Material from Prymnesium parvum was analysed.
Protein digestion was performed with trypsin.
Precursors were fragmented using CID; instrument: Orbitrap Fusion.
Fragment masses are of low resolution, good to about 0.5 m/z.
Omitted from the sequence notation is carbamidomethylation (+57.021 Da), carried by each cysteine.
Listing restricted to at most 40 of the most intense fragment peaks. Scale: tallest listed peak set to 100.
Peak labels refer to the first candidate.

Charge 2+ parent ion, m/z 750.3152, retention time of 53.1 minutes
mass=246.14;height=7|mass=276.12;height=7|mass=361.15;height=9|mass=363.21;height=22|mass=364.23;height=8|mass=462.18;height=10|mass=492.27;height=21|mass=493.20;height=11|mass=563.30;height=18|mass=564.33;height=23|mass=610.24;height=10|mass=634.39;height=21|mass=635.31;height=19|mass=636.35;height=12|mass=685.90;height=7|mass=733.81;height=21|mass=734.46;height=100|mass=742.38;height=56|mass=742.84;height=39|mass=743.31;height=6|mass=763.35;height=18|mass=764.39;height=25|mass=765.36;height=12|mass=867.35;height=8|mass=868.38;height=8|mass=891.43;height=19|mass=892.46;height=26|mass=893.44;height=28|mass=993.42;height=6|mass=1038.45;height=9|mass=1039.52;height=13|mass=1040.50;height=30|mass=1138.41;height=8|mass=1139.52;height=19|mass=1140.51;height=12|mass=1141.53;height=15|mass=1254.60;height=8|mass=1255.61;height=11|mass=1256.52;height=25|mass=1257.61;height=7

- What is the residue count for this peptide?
  Number of residues: 13.

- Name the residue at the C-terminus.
  It is lysine (K).

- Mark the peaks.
  246.14: b2, 276.12: y2, 361.15: b3, 363.21: y3, 462.18: b4, 492.27: y4, 563.30: y5, 634.39: y6, 763.35: y7, 891.43: y8, 1038.45: y9, 1139.52: y10, 1140.51: y10 isotope, 1254.60: y11

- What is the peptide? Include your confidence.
  MNDTFQEAAESEK
How sure: confident